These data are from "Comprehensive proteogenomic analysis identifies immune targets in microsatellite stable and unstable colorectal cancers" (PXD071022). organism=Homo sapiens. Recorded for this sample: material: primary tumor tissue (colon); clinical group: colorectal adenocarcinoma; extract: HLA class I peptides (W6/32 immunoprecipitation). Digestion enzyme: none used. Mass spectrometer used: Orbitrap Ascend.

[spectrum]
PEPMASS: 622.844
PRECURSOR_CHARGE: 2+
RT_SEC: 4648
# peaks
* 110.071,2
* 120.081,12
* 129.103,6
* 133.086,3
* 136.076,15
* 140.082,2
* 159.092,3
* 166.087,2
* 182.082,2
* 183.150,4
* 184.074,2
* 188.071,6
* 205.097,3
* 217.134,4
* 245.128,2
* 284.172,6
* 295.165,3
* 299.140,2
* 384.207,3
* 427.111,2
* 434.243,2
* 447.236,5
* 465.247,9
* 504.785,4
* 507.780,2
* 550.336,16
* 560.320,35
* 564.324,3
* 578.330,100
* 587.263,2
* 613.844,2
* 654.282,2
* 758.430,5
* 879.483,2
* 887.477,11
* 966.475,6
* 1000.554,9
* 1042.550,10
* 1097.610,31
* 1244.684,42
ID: FPIEVRHYLA
Confidence: almost certain, 99%
Other contenders: -
Calculated monoisotopic mass: 1243.6713 Da; Intensity explained: 39%; Bonds covered: 6 of 9; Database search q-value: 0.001; Protein match: Signal transducer and activator of transcription 5A (STAT5A, P42229); Residues: 26-35; Taxon: Homo sapiens; Neutral mass: 1243.673 Da; Order not fixed by the main ion series: V5-H7, L9-A10
Interpreted peaks:
  110.071 immonium H
  120.081 immonium F
  136.076 immonium Y
  217.134 a2
  245.128 b2
  613.844 p-H2O^2+
  758.430 y6
  879.483 b7
  887.477 y7
  1000.554 y8
  1042.550 b8
  1097.610 y9
  1244.684 p